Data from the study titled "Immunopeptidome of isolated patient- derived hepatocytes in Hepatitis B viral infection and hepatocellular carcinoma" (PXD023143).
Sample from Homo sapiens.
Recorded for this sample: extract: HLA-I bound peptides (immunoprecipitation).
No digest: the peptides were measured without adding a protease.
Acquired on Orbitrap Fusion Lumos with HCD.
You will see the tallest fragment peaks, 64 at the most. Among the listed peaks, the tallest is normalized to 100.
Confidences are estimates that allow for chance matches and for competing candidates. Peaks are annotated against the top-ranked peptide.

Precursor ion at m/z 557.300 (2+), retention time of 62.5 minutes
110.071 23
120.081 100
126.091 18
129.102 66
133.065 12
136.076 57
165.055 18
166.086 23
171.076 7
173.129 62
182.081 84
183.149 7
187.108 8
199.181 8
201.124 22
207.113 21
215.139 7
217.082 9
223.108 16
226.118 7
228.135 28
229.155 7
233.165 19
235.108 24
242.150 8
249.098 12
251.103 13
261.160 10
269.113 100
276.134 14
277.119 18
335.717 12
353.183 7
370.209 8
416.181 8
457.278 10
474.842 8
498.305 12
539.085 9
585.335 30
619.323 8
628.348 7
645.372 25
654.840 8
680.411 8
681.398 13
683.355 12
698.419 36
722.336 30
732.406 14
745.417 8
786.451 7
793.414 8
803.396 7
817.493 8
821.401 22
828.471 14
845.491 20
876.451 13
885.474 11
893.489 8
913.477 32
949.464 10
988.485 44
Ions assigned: 120.08 [immonium F]; 136.08 [immonium Y]; 173.13 [a2]; 182.08 [y1]; 201.12 [b2]; 207.11 [int. FS-CO]; 233.17 [int. LF-CO]; 235.11 [int. FS]; 242.15 [int. QL]; 251.10 [y2-H2O]; 261.16 [int. LF]; 269.11 [y2]; 370.21 [int. QQL]; 416.18 [y3]; 457.28 [b4]; 498.31 [int. LKQQ]; 585.34 [b5]; 680.41 [b6-H2O]; 681.40 [b6-NH3]; 698.42 [b6]; 817.49 [a7]; 845.49 [b7]; 913.48 [y7]
Plausible peptides: {"SLKQQLFSY": 0.99}
Theoretical neutral mass: 1112.5866 Da
Backbone bonds with an ion: 6 of 8
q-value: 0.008
Precursor neutral mass: 1112.585 Da
Residues whose order the peaks leave open: S1-L2, K3-Q4